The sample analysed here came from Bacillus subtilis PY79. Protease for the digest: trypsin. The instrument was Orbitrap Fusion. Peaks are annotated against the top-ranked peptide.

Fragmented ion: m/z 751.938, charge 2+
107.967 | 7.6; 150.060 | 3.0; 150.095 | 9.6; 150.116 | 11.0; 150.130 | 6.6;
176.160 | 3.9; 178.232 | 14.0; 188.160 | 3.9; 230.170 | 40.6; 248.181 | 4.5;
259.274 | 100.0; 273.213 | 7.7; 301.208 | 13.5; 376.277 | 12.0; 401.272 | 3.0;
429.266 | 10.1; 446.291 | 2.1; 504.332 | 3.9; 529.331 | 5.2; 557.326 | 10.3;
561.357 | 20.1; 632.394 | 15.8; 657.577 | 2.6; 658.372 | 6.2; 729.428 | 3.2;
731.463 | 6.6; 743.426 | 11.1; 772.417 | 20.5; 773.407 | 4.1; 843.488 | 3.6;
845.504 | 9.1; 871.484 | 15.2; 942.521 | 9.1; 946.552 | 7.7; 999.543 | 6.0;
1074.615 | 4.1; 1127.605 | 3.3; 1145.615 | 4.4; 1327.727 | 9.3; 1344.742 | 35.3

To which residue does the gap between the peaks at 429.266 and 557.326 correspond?
Difference 128.060, in line with glutamine (Q) (residue mass 128.059).

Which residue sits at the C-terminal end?
Lysine, written K.

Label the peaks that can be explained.
230.170 is cleaved tag; 273.213 is a1; 301.208 is b1; 376.277 is y1; 401.272 is a2; 429.266 is b2; 504.332 is y2; 529.331 is a3; 557.326 is b3; 561.357 is y3; 632.394 is y4; 658.372 is b4; 731.463 is y5; 743.426 is parent-NH3^2; 772.417 is b5; 843.488 is a6; 845.504 is y6; 871.484 is b6; 942.521 is b7; 946.552 is y7; 999.543 is b8; 1074.615 is y8; 1127.605 is b9

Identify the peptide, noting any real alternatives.
#1 [+229.1629]-AQQTNVAGQK[+229.1629]	confident, 99%

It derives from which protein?
Uncharacterized protein YxjH (yxjH, P42319), residues 2 to 11.